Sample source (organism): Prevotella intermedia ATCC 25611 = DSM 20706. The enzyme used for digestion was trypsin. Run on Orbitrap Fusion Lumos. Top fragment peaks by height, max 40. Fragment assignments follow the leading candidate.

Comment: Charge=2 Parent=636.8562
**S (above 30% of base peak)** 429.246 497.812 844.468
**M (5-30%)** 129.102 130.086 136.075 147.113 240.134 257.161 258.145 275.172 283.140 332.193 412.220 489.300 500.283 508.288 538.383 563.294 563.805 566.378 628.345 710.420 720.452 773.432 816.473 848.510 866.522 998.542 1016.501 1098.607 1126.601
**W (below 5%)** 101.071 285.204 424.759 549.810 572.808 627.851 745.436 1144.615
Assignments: {"147.113": "y1+ +K", "275.172": "y2+ +Q", "332.193": "y3+ +G", "429.246": "y4+ +P", "500.283": "y5+ +A", "710.420": "y7+ +PI", "866.522": "y8+ +R", "497.812": "y9++ +K", "563.294": "b4+", "773.432": "b6+ +PI", "844.468": "b7+ +A", "998.542": "b9+ +PG", "1126.601": "b10+ +Q", "563.805": "b10++", "129.102": "y1-H2O+", "130.086": "y1-NH3+", "257.161": "y2-H2O+", "258.145": "y2-NH3+", "412.220": "y4-NH3+", "489.300": "y9-NH3++", "745.436": "a6+", "816.473": "a7+", "1098.607": "a10+", "627.851": "precursor-H2O++", "628.345": "precursor-NH3++", "283.140": "internal-PGQ", "285.204": "internal-KR", "101.071": "immonium Q", "136.075": "immonium Y"}
Proposed sequence: YDKRPIAPGQK
P(correct): 99%
Molecular formula: C57H93N17O16
Calculated monoisotopic mass: 1271.6986 Da
Backbone bonds with an ion: 8 of 10
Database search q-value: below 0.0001
Neutral mass: 1271.698 Da
Order taken from the database: Y1-D2, P5-I6